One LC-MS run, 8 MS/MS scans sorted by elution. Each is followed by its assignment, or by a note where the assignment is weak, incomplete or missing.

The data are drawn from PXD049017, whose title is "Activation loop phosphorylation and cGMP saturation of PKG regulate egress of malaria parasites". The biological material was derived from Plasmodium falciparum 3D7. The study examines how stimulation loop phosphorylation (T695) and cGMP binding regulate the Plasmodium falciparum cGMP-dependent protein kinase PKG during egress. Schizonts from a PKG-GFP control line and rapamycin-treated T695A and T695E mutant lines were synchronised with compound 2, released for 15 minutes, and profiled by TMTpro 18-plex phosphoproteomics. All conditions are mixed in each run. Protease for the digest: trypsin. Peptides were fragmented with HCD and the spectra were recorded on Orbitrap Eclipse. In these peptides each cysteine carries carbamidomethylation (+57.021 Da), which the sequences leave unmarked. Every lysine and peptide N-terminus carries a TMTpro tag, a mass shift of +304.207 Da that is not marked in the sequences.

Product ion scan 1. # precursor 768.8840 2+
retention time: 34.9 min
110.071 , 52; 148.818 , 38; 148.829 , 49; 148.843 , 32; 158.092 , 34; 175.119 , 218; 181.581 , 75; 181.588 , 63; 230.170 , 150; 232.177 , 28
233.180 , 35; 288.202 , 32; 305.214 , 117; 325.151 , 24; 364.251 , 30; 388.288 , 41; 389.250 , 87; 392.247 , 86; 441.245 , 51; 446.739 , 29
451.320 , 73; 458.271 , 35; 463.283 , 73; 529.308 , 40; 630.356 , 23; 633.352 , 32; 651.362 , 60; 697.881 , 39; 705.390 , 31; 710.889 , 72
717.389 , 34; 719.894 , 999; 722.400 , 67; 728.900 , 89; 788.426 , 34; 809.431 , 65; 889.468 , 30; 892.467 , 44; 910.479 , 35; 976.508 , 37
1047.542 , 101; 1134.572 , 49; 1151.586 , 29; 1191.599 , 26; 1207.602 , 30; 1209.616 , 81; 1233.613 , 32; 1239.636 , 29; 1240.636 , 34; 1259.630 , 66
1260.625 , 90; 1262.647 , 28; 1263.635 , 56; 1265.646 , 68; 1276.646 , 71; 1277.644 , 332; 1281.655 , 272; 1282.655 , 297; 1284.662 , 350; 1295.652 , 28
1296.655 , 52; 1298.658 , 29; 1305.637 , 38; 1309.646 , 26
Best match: SASTASTAS[Phospho]TLR, probability 98%
Formula: C53[13C]7H107N16[15N]2O26P
Peak identities: {"158.092": "y1-NH3", "175.119": "y1", "288.202": "y2", "305.214": "intact tag", "364.251": "a1", "389.250": "y3", "392.247": "b1", "458.271": "y4-H3PO4", "463.283": "b2", "529.308": "y5-H3PO4", "630.356": "y6-H3PO4", "633.352": "b4-H2O", "651.362": "b4", "717.389": "y7-H3PO4", "719.894": "prec-H3PO4^2", "722.400": "b5", "788.426": "y8-H3PO4", "809.431": "b6", "889.468": "y9-H3PO4", "892.467": "b7-H2O", "910.479": "b7", "976.508": "y10-H3PO4", "1047.542": "y11-H3PO4", "1151.586": "b10-H3PO4"}

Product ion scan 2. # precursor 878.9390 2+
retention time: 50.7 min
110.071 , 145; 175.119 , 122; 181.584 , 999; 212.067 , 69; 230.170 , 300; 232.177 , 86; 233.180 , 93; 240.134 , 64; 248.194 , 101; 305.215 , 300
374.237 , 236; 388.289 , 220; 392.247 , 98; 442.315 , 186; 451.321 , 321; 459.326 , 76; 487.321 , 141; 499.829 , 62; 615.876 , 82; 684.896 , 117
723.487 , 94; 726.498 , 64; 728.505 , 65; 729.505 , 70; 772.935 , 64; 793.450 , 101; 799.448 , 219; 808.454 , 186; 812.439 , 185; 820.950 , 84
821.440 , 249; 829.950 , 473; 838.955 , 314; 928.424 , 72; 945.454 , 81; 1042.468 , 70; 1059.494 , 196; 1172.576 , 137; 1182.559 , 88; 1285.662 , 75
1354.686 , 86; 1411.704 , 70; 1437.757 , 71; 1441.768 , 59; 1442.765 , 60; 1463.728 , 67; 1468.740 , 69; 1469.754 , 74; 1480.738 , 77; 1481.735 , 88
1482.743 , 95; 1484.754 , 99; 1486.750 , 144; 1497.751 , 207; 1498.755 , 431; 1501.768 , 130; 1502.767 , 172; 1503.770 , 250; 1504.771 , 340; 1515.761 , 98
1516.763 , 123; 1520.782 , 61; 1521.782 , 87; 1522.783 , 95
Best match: S[Phospho]IINNNSNNNIR, probability 90%
Formula: C62[13C]7H119N22[15N]2O27P
Peak identities: {"175.119": "y1", "305.215": "intact tag", "487.321": "b2-H3PO4", "829.950": "prec-H3PO4^2", "928.424": "y8-NH3", "945.454": "y8", "1042.468": "y9-NH3", "1059.494": "y9", "1172.576": "y10", "1285.662": "y11"}

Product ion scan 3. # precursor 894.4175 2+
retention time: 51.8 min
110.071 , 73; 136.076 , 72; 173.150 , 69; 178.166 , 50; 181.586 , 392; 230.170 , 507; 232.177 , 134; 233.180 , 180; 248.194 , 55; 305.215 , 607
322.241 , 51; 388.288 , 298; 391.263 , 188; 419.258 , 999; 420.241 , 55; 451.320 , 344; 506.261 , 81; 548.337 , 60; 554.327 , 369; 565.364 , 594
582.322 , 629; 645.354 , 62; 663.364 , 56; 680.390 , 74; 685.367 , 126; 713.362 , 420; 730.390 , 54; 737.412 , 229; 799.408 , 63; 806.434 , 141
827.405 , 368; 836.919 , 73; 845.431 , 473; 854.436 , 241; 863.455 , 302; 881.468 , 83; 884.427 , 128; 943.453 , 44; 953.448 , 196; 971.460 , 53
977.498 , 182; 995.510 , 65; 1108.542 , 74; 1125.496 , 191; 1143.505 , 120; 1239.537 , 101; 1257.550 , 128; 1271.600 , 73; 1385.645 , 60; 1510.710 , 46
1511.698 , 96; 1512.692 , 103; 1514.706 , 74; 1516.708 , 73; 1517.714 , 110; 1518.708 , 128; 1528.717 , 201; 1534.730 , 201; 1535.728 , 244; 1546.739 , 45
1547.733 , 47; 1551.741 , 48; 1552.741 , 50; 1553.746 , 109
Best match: NYMNGS[Phospho]GDNK, probability 99%
Formula: C59[13C]14H117N16[15N]4O27PS
Peak identities: {"136.076": "imm. Y", "305.215": "intact tag", "391.263": "a1", "419.258": "b1", "451.320": "y1", "548.337": "y2-NH3", "554.327": "a2", "565.364": "y2", "582.322": "b2", "663.364": "y3-NH3", "680.390": "y3", "685.367": "a3", "713.362": "b3", "737.412": "y4", "799.408": "a4", "806.434": "y5-H3PO4", "827.405": "b4", "845.431": "prec-H3PO4^2", "863.455": "y6-H3PO4", "884.427": "b5", "953.448": "b6-H3PO4", "977.498": "y7-H3PO4", "1108.542": "y8-H3PO4", "1125.496": "b8-H3PO4", "1239.537": "b9-H3PO4", "1271.600": "y9-H3PO4"}

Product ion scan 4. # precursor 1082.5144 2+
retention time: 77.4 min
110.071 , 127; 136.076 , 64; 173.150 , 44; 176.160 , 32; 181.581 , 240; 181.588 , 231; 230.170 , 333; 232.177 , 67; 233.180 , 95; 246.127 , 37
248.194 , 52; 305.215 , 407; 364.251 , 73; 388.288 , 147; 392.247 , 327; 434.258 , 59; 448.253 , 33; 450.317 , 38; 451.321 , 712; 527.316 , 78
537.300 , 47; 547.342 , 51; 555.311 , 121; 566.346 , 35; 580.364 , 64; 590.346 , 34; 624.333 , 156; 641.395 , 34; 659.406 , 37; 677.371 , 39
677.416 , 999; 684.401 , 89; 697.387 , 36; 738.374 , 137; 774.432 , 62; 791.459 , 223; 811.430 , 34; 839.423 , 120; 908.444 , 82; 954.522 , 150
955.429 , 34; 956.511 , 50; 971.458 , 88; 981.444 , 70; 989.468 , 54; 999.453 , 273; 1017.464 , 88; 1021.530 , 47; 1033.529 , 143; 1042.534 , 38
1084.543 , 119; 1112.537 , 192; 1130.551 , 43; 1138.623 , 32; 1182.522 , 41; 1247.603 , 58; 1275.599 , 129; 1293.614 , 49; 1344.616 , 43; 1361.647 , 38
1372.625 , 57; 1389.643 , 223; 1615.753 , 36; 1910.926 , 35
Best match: SYS[Phospho]NTCIYNPEK, probability 85% or SYSNT[Phospho]CIYNPEK, probability 15%
Same sequence; the site is what is uncertain.
Formula: C79[13C]14H145N18[15N]4O32PS
Peak identities under the best match: {"136.076": "imm. Y", "305.215": "intact tag", "364.251": "a1", "392.247": "b1", "451.321": "y1", "527.316": "a2", "537.300": "b2-H2O", "555.311": "b2", "580.364": "y2", "624.333": "b3-H3PO4", "659.406": "y3-H2O", "677.416": "y3", "738.374": "b4-H3PO4", "774.432": "y4-NH3", "791.459": "y4", "839.423": "b5-H3PO4", "954.522": "y5", "999.453": "b6-H3PO4", "1033.529": "prec-H3PO4^2", "1112.537": "b7-H3PO4", "1275.599": "b8-H3PO4", "1389.643": "b9-H3PO4", "1615.753": "b11-H3PO4"}

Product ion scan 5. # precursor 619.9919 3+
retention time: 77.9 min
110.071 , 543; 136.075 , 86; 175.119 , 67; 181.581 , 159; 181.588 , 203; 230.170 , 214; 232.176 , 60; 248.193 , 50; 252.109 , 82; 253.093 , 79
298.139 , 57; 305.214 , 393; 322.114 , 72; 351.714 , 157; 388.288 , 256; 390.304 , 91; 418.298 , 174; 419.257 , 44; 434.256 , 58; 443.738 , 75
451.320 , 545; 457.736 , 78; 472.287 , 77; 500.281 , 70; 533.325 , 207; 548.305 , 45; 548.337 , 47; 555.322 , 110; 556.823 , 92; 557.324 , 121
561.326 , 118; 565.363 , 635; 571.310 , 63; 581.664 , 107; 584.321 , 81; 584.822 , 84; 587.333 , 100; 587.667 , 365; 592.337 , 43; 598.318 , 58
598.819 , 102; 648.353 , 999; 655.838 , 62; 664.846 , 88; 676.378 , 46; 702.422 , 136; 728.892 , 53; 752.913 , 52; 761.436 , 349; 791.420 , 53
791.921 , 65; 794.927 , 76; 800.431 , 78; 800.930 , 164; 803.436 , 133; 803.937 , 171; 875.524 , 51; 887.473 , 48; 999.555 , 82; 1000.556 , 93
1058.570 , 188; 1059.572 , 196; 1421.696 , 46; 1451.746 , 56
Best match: IDDIIS[Phospho]DHNK, probability 99%
Formula: C65[13C]14H131N16[15N]4O28P
Peak identities: {"110.071": "imm. H", "252.109": "HN internal", "253.093": "DH internal", "305.214": "intact tag", "351.714": "y3^2", "390.304": "a1", "418.298": "b1", "443.738": "y5-H3PO4^2", "451.320": "y1", "500.281": "y6-H3PO4^2", "533.325": "b2", "548.337": "y2-NH3", "556.823": "y7-H3PO4^2", "557.324": "y7-H3PO4^2 13C", "565.363": "y2", "587.333": "prec-H3PO4^3", "598.318": "b8-H3PO4^2", "648.353": "b3", "702.422": "y3", "761.436": "b4", "999.555": "y6-H3PO4", "1000.556": "y6-H3PO4 13C", "1058.570": "b7-H3PO4", "1059.572": "b7-H3PO4 13C"}

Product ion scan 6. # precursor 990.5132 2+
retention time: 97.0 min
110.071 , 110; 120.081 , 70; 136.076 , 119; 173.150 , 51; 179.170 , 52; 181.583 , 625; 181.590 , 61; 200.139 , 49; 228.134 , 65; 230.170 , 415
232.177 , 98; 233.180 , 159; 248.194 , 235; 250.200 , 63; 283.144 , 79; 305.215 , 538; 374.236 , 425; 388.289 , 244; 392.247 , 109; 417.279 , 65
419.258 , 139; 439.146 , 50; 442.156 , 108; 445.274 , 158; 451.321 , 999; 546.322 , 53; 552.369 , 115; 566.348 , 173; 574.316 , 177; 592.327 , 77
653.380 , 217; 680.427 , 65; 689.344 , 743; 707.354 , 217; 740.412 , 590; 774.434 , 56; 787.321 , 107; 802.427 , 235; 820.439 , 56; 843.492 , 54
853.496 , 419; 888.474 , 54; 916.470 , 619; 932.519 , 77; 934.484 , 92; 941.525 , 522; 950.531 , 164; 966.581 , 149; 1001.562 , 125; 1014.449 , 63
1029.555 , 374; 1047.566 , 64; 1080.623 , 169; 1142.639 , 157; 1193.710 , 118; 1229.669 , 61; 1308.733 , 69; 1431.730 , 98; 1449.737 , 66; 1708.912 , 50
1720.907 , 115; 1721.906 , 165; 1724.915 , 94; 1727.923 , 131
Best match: S[Phospho]AEDINILSSDK, probability 99%
Formula: C69[13C]14H141N16[15N]4O32P
Peak identities: {"200.139": "IN-CO internal", "228.134": "IN internal", "305.215": "intact tag", "445.274": "b2-H3PO4", "451.321": "y1", "566.348": "y2", "574.316": "b3-H3PO4", "653.380": "y3", "689.344": "b4-H3PO4", "740.412": "y4", "787.321": "b4", "802.427": "b5-H3PO4", "853.496": "y5", "916.470": "b6-H3PO4", "941.525": "prec-H3PO4^2", "966.581": "y6", "1014.449": "b6", "1029.555": "b7-H3PO4", "1080.623": "y7", "1142.639": "b8-H3PO4", "1193.710": "y8", "1229.669": "b9-H3PO4", "1308.733": "y9", "1431.730": "b11-H3PO4"}

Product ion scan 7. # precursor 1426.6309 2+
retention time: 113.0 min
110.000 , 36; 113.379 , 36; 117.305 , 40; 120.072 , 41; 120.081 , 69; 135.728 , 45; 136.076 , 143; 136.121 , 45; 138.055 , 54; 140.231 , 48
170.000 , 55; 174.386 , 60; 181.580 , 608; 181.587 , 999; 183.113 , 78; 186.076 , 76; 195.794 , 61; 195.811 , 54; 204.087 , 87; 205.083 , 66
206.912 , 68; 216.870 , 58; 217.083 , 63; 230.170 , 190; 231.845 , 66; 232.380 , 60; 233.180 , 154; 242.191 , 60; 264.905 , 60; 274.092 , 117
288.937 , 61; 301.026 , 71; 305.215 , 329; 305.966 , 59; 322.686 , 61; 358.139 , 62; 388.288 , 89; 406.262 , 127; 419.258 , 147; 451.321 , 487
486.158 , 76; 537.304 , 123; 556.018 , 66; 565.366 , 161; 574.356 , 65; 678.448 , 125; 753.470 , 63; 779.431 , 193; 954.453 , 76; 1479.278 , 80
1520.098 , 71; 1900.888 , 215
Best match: TMLEMNGNEDS[Phospho]CQS[Phospho]IINK, probability 90%
Formula: C98[13C]14H190N26[15N]4O45P2S3
Peak identities: {"305.215": "intact tag", "406.262": "b1", "451.321": "y1", "537.304": "b2", "565.366": "y2", "678.448": "y3", "779.431": "b4"}

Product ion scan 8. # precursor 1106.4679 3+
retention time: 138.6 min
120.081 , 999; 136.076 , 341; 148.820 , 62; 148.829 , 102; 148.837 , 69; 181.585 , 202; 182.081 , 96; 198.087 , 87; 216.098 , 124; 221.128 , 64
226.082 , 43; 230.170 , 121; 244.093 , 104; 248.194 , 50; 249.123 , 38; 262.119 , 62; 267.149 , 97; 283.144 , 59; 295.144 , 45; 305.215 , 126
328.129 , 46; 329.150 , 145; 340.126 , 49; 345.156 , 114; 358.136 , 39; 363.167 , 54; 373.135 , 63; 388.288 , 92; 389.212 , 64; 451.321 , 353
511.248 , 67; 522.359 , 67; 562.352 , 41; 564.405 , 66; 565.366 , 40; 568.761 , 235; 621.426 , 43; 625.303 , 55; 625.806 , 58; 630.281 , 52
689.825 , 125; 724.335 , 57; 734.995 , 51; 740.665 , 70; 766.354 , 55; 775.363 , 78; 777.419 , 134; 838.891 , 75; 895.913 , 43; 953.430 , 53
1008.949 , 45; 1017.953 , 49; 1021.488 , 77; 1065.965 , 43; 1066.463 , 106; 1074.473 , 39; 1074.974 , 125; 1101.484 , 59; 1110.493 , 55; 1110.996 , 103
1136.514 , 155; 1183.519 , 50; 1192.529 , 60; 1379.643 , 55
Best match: SRNDEDDLES[Phospho]TQNNENAYFNTFFY, probability 80% or SRNDEDDLEST[Phospho]QNNENAYFNTFFY, probability 5%
Same sequence; the site is what is uncertain.
Peak identities under the best match: {"120.081": "imm. F", "136.076": "imm. Y", "182.081": "y1", "198.087": "NT-H2O internal", "216.098": "NT internal", "221.128": "TF-CO internal", "226.082": "NE-H2O internal", "244.093": "NE internal", "249.123": "TF internal", "262.119": "FN internal", "267.149": "FF-CO internal", "295.144": "FF internal", "305.215": "intact tag", "329.150": "y2", "340.126": "NNE-H2O internal", "345.156": "FNT-H2O internal", "358.136": "NNE internal", "363.167": "FNT internal", "389.212": "b4^2", "511.248": "b6^2", "568.761": "b7^2", "625.303": "b8^2", "625.806": "b8^2 13C", "689.825": "b9^2", "724.335": "b10-H3PO4^2", "777.419": "b4", "838.891": "b12-H3PO4^2", "895.913": "b13-H3PO4^2", "1021.488": "b6", "1074.473": "b16-H3PO4^2", "1136.514": "b7"}